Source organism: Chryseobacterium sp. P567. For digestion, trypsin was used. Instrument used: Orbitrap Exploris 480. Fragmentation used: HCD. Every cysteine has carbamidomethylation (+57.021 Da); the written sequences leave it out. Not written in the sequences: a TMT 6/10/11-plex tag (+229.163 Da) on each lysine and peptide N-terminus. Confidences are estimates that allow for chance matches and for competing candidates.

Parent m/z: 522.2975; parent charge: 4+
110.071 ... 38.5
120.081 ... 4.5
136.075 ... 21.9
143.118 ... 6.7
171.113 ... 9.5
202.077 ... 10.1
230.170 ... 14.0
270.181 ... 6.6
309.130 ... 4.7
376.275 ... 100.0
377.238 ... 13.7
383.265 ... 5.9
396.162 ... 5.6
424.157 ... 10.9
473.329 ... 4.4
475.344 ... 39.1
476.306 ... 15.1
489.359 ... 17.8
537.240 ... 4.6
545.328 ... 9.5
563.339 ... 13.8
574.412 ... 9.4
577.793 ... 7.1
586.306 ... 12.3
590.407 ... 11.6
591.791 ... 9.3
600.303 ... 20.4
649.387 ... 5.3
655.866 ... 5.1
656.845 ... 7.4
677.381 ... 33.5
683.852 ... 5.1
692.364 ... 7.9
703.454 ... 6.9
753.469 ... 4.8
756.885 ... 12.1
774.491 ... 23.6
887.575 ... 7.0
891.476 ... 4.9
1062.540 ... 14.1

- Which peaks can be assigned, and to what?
  376.28 [y1], 475.34 [y2], 110.07 [imm H], 677.38 [b4], 774.49 [y5], 600.30 [b9^2+], 476.31 [b2], 1062.54 [b8], 230.17 [cleaved tag], 563.34 [b3], 377.24 [b1], 756.89 [b12^2+], 424.16 [internal DGNH], 545.33 [b3-H2O], 574.41 [y3], 591.79 [b9-NH3^2+], 692.36 [b11^2+], 656.85 [b10^2+], 887.58 [y6], 703.45 [y4], 649.39 [a4], 655.87 [y10^2+], 683.85 [b11-NH3^2+], 891.48 [b6], 309.13 [internal GNH], 120.08 [imm F]

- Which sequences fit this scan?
  - FVSNVDGNHIAEVVK (confidence 99%)

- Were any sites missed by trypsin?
  No missed cleavages.